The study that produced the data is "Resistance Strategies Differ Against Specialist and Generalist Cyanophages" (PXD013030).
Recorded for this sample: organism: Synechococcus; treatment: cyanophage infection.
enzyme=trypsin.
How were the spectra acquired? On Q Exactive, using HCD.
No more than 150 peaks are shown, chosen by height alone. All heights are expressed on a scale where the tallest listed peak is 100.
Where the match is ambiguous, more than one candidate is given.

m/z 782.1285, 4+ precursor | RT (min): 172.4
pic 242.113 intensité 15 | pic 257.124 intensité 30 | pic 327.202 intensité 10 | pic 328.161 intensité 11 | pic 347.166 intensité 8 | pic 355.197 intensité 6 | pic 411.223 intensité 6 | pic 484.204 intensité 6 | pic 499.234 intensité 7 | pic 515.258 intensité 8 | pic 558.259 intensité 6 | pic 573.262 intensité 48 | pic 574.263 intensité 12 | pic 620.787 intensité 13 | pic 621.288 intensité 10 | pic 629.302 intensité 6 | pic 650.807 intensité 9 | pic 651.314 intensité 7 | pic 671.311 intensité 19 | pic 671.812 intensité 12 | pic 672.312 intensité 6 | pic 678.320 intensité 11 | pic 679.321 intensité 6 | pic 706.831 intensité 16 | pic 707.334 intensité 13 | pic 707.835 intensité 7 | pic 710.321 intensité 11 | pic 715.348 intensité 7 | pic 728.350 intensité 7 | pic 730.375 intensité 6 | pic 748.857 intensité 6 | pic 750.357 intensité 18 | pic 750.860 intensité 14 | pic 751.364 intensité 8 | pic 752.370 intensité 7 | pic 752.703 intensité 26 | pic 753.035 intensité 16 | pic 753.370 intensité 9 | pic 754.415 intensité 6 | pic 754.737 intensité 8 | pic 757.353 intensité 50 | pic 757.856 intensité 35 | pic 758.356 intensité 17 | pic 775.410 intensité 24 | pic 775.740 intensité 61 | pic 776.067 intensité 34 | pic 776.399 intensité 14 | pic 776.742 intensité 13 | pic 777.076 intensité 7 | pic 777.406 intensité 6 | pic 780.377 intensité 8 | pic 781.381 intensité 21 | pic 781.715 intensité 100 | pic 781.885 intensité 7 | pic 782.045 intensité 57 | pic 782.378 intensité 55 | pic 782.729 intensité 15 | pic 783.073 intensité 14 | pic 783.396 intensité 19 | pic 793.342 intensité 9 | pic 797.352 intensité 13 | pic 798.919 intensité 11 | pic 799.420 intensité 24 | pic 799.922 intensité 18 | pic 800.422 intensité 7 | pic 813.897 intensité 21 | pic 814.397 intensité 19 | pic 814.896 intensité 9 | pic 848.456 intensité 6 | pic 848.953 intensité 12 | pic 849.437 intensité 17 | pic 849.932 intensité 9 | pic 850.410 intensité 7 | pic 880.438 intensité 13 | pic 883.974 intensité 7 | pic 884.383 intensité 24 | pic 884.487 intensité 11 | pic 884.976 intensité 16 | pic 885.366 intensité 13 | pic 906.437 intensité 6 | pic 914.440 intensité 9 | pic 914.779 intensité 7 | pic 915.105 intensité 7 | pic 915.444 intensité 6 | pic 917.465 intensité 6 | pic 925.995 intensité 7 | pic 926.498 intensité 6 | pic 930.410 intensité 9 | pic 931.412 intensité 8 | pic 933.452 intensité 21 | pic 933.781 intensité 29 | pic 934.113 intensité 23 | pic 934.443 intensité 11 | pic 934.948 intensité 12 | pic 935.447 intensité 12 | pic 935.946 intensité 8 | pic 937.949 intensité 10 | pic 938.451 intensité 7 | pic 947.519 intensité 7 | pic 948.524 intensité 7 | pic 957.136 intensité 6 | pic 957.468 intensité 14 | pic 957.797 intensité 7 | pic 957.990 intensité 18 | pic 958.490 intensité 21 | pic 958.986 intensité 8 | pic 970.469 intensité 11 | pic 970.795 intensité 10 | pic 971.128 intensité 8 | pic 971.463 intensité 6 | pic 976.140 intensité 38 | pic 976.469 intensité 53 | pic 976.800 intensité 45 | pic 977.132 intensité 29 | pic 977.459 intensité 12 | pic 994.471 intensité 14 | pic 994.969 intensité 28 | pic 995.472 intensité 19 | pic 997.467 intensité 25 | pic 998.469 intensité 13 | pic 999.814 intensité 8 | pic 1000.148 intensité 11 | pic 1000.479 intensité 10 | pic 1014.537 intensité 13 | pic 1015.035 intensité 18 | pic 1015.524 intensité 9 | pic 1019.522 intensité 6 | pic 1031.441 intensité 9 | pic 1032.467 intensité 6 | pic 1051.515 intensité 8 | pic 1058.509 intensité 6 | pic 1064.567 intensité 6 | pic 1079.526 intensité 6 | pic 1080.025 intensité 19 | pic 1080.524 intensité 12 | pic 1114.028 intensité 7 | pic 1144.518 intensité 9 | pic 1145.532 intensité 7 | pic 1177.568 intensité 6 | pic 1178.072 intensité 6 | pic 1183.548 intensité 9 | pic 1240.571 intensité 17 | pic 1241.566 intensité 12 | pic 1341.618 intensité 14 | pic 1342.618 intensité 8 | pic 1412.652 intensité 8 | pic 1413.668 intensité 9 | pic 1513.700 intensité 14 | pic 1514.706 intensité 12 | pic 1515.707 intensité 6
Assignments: [(347.166, "y3 +GDR"), (573.262, "y5 +PE"), (710.321, "y6 +H"), (797.352, "y7 +S"), (884.383, "y8 +S"), (997.467, "y9 +L"), (1183.548, "y10 +W"), (1240.571, "y11 +G"), (620.787, "y11++"), (1341.618, "y12 +T"), (671.311, "y12++"), (1412.652, "y13 +A"), (706.831, "y13++"), (1513.700, "y14 +T"), (757.353, "y14++"), (813.897, "y15++ +I"), (906.437, "y17++ +NA"), (1177.568, "y22++"), (914.440, "y27+++"), (933.452, "y28+++ +G"), (957.136, "y29+++ +A"), (976.140, "y30+++ +G"), (999.814, "y31+++ +A"), (257.124, "b3 +[Carbamidomethyl]-AAG"), (328.161, "b4 +A"), (1144.518, "b13"), (629.302, "b14++ +L"), (750.357, "b17++ +GNA"), (574.263, "y5 isotope"), (621.288, "y11++ isotope"), (671.812, "y12++ isotope"), (672.312, "y12++ 2nd isotope"), (707.334, "y13++ isotope"), (707.835, "y13++ 2nd isotope"), (750.860, "b17++ isotope"), (751.364, "b17++ 2nd isotope"), (757.856, "y14++ isotope"), (758.356, "y14++ 2nd isotope"), (814.397, "y15++ isotope"), (814.896, "y15++ 2nd isotope"), (914.779, "y27+++ isotope"), (933.781, "y28+++ isotope"), (934.113, "y28+++ 2nd isotope"), (934.443, "y28+++ 3rd isotope"), (957.468, "y29+++ isotope"), (957.797, "y29+++ 2nd isotope"), (976.469, "y30+++ isotope"), (976.800, "y30+++ 2nd isotope"), (977.132, "y30+++ 3rd isotope"), (998.469, "y9 isotope"), (1000.148, "y31+++ isotope"), (1000.479, "y31+++ 2nd isotope"), (1178.072, "y22++ isotope"), (1241.566, "y11 isotope"), (1342.618, "y12 isotope"), (1514.706, "y14 isotope"), (1515.707, "y14 2nd isotope")]
First choice: [Carbamidomethyl]-AAGAGGGTTAKDELGNAITATGWLSSHPEGDR 80%; else other 20%
Precursor neutral mass: 3124.485 Da